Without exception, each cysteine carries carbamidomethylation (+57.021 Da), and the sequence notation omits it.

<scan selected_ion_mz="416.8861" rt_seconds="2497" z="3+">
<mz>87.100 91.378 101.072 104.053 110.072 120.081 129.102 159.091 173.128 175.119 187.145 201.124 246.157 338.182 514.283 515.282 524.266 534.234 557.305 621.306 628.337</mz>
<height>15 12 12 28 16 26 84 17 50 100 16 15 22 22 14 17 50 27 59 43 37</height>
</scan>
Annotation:
175.12,y1
338.18,y2
524.27,y3
621.31,y4
557.31,b5
628.34,b6
159.09,imm W
Peptide candidates:
1. ATRLDAPWYR	0.99
Modified residues: none
Theoretical neutral mass: 1247.6411 Da
Mass error: -3.7 ppm
Cleavages seen: 5 of 9
Stretches of unproven order: A1-D5

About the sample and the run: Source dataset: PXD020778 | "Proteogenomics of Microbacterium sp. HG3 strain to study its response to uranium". Taxon: Microbacterium sp. Conditions of this sample: strain: HG3. Enzyme: trypsin. Acquired on Q Exactive HF.